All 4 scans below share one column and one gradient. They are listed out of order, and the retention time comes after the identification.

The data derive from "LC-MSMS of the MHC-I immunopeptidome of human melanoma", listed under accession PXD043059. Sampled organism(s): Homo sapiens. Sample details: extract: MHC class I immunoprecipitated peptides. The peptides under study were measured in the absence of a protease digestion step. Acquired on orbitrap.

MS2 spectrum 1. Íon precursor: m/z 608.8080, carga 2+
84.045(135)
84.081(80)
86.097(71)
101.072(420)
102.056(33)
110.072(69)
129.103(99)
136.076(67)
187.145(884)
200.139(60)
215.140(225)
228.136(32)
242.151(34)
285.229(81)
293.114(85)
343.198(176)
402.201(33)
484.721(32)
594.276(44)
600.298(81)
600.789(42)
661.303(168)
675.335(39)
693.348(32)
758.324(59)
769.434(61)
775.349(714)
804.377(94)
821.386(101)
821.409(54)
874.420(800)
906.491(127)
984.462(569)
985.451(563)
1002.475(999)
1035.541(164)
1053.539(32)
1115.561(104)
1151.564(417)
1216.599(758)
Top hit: TLQVNGRHEY, 99%
Ions assigned:
661.303	y5
775.349	y6
874.420	y7
1002.475	y8
1115.561	y9
215.140	b2
343.198	b3
769.434	b7
906.491	b8
1035.541	b9
293.114	y2-H2O
758.324	y6-NH3
984.462	y8-H2O
985.451	y8-NH3
187.145	a2
600.298	precursor-NH3++
200.139	QV-CO internal
228.136	QV internal
242.151	LQ internal
84.045	E-H2O immonium
86.097	L/I immonium
101.072	Q immonium
102.056	E immonium
110.072	H immonium
136.076	Y immonium
RT: 32.1 min

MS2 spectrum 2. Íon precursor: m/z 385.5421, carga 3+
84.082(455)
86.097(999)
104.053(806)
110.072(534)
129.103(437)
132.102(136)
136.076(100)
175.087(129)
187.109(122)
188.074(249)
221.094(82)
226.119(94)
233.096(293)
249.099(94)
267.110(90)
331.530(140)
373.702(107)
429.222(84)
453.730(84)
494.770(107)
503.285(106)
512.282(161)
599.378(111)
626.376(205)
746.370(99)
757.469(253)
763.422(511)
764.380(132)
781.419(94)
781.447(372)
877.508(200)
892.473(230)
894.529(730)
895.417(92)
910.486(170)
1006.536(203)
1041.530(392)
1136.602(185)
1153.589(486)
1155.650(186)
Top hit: MEHNRINKI, 99%
Ions assigned:
132.102	y1
757.469	y6
894.529	y7
895.417	b7
877.508	y7-NH3
1006.536	y8-NH3
503.285	y8-H2O++
233.096	a2
249.099	EH-H2O internal
267.110	EH internal
84.082	K-NH3 immonium
86.097	L/I immonium
104.053	M immonium
110.072	H immonium
RT: 23.2 min

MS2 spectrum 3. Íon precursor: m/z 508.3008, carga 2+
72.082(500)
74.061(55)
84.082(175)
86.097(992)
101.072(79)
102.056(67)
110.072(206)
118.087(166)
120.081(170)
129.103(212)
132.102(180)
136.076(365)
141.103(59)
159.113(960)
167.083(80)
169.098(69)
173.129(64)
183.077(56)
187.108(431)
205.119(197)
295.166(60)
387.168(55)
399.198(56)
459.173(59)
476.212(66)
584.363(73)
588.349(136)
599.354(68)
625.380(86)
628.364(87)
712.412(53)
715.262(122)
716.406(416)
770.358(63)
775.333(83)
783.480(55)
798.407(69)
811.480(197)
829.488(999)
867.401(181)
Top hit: SVLQRVQSV, 99%
Ions assigned:
118.087	y1
205.119	y2
588.349	y5
716.406	y6
829.488	y7
187.108	b2
811.480	b7
169.098	b2-H2O
159.113	a2
783.480	a7
72.082	V immonium
86.097	L/I immonium
101.072	Q immonium
RT: 50.8 min

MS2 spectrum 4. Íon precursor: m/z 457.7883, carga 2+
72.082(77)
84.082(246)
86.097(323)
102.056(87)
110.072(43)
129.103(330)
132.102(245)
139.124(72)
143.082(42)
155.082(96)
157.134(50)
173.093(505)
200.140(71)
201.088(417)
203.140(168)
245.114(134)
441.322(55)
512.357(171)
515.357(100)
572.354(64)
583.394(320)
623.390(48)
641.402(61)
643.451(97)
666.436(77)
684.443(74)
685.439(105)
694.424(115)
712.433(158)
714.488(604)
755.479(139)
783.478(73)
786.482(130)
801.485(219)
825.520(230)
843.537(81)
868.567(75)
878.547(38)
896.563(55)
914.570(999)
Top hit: AEAKKLAAI, 99%
Ions assigned:
132.102	y1
203.140	y2
515.357	y5
643.451	y6
714.488	y7
843.537	y8
201.088	b2
641.402	b6
712.433	b7
783.478	b8
825.520	y8-H2O
623.390	b6-H2O
694.424	b7-H2O
173.093	a2
684.443	a7
755.479	a8
914.570	precursor
143.082	AA internal
200.140	AK internal
441.322	AKKL internal
84.082	K-NH3 immonium
86.097	L/I immonium
102.056	E immonium
RT: 34.6 min